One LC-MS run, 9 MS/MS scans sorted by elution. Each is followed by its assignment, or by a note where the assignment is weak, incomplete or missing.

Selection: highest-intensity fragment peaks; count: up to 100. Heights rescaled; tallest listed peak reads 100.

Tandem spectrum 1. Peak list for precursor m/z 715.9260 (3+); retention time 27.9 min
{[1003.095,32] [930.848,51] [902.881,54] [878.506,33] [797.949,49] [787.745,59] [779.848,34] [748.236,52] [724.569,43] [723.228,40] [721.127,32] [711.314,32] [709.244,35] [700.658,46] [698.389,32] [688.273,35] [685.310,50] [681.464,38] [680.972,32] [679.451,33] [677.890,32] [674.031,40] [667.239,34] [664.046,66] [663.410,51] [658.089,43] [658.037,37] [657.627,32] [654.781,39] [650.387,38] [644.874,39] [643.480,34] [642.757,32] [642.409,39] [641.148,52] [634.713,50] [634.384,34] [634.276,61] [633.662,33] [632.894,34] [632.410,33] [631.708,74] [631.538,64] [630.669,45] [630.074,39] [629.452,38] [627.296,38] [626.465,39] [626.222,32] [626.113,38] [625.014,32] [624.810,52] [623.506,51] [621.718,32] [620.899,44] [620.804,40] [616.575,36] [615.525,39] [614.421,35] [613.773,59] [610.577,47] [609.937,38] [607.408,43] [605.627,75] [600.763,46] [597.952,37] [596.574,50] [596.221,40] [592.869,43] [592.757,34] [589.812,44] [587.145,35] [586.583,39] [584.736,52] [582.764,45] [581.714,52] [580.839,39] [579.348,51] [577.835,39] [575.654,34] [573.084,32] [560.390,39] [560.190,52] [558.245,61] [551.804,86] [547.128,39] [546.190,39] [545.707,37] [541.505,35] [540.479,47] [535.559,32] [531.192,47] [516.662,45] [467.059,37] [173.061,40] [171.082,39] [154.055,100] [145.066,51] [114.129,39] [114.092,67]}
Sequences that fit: unknown
Neutral mass: 2144.756 Da

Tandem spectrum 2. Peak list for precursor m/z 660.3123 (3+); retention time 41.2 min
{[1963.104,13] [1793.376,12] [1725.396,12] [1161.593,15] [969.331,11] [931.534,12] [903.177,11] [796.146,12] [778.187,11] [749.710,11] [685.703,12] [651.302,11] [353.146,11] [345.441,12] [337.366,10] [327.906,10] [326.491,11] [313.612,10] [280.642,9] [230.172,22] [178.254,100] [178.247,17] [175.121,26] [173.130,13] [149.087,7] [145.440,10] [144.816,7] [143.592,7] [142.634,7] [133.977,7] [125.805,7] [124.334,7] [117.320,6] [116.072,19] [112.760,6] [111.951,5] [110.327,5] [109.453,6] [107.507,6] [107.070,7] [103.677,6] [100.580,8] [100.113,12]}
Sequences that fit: no peptide assigned
Neutral mass: 1977.915 Da

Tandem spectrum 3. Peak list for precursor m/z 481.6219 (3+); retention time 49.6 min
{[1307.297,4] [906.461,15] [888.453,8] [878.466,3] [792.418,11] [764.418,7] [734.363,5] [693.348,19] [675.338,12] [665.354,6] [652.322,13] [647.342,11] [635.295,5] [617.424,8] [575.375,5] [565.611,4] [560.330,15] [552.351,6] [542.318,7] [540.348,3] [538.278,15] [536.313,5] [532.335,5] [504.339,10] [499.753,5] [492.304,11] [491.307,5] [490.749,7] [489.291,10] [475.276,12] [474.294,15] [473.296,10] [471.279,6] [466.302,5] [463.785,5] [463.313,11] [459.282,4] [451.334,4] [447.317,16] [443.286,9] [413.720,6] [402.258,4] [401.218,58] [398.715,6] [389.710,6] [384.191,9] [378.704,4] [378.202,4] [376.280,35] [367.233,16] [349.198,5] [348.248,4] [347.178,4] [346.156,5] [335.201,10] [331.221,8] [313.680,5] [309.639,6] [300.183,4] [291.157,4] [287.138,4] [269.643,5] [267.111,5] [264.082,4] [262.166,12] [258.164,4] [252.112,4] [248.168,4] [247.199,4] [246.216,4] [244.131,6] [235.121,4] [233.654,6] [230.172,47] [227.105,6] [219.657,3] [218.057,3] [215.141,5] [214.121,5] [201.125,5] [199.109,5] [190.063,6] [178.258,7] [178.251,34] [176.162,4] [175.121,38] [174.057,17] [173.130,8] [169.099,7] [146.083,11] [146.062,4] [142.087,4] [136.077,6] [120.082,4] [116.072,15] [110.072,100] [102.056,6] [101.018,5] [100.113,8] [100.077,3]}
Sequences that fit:
* [Acetyl]-MLTNAPRLAGK[TMT6plex] (prob. 55%)
* anything else (prob. 45%)
Neutral mass: 1441.844 Da
Fragment matches: 230.17 cleaved tag, 376.28 y1, 413.72 b7(2+), 504.34 y3, 617.42 y4, 652.32 b6-18

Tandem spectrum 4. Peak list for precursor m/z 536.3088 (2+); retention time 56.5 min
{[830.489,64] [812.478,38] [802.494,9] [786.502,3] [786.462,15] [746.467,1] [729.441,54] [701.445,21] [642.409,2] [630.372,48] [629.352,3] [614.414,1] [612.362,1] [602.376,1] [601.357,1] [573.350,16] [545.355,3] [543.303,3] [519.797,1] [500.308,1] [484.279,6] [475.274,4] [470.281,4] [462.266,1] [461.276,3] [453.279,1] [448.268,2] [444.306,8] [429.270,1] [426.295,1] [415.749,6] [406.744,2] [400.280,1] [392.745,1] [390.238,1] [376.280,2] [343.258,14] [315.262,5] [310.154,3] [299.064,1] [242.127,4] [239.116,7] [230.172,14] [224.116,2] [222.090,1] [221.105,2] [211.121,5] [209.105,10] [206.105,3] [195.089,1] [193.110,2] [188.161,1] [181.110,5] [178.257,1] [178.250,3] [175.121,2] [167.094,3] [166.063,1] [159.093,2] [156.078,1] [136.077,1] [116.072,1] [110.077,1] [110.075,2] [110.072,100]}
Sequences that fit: no confident match
Neutral mass: 1070.603 Da

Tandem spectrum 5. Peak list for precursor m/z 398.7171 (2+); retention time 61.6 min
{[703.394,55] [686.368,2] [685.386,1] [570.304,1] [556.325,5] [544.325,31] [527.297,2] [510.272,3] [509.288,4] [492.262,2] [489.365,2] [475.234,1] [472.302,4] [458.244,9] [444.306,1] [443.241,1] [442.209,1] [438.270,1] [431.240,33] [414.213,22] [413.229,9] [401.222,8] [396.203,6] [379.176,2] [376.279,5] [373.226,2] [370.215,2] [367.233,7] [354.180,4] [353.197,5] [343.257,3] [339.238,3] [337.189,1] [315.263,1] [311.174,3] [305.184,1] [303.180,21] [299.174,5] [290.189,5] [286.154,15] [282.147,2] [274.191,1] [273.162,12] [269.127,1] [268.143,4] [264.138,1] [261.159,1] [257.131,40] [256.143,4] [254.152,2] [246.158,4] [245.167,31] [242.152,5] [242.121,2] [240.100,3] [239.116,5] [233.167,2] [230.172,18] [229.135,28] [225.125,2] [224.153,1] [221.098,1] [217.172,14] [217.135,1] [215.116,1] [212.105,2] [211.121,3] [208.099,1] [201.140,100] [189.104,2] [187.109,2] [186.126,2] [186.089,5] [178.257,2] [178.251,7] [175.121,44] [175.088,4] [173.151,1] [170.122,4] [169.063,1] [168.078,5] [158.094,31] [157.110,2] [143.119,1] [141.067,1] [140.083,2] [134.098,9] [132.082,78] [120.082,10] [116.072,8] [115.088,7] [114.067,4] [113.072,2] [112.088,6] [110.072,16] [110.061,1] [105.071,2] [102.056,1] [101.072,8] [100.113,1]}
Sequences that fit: unidentified
Neutral mass: 795.420 Da

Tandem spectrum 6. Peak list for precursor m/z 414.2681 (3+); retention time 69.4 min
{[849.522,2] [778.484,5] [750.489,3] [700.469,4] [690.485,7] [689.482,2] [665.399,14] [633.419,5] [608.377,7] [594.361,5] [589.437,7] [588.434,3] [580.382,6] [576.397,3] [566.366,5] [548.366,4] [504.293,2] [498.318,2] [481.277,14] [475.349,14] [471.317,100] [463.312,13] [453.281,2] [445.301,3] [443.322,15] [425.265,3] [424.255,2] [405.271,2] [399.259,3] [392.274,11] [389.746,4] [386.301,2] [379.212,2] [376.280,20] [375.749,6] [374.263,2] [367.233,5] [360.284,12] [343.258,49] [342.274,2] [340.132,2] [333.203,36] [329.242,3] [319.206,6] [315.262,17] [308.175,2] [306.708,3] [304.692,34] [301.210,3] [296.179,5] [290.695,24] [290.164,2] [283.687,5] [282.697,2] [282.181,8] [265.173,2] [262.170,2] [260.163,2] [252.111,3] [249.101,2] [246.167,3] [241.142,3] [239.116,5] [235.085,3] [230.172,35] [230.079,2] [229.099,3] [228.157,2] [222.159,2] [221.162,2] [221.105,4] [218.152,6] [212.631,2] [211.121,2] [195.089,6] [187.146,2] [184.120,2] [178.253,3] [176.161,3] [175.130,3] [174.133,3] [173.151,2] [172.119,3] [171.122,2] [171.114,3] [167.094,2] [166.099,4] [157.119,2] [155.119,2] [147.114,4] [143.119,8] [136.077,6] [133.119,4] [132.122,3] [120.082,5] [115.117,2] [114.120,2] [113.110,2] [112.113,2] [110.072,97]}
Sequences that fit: unidentified
Neutral mass: 1239.782 Da

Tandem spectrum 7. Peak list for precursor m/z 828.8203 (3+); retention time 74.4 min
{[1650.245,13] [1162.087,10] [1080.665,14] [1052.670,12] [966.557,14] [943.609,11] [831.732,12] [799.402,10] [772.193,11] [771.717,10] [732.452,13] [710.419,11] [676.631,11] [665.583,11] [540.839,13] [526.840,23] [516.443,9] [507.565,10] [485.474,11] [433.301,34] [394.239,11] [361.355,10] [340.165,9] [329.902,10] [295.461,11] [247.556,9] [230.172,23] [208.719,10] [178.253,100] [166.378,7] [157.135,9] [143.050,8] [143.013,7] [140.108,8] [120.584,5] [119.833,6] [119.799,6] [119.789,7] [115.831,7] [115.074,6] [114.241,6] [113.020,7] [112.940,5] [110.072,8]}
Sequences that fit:
* [TMT6plex]-LK[TMT6plex]ENHPGQGVYAAIDGK[TMT6plex] (prob. 90%)
Modifications: a TMT 6/10/11-plex tag on the N-terminus, a TMT 6/10/11-plex tag on K2 and a TMT 6/10/11-plex tag on K17 | Calculated mass: 2483.4105 Da | Cleavages seen: 6 of 16 | Neutral mass: 2483.439 Da
Fragment matches: 110.07 imm(H), 230.17 cleaved tag, 340.17 int(PGQG), 433.30 y2, 540.84 b5(2+), 710.42 b9(2+), 732.45 y5, 943.61 b4, 966.56 y7, 1052.67 a5, 1080.67 b5

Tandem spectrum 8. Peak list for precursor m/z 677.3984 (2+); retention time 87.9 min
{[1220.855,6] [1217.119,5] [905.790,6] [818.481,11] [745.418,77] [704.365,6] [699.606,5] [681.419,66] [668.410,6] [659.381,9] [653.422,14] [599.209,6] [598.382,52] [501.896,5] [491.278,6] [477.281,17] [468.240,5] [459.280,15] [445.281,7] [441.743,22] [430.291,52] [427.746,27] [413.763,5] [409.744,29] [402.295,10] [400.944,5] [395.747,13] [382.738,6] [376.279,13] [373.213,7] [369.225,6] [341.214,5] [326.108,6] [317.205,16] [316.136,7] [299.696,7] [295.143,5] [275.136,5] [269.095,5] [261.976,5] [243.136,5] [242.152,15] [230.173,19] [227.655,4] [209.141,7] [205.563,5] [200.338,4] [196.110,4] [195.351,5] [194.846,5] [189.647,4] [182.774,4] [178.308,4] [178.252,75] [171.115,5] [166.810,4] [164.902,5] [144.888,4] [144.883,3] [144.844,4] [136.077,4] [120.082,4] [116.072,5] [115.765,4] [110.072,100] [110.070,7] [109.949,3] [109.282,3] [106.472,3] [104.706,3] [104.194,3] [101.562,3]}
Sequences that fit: not identified
Neutral mass: 1352.782 Da

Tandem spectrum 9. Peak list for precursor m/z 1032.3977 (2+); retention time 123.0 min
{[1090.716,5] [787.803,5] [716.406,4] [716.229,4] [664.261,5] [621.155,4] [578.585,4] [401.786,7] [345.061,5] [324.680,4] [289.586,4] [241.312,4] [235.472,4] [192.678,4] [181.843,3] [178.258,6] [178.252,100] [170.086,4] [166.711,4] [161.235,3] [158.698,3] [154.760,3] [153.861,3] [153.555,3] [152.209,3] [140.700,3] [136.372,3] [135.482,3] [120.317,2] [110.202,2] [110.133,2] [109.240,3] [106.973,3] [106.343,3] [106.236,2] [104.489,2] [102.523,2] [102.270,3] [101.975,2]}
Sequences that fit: no confident match
Neutral mass: 2062.781 Da

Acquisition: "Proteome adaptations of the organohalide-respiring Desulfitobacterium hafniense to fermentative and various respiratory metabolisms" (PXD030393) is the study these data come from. organism=Desulfitobacterium hafniense DCB-2. Proteins were proteolysed with trypsin. Instrument = Orbitrap Fusion Lumos; fragmentation = HCD.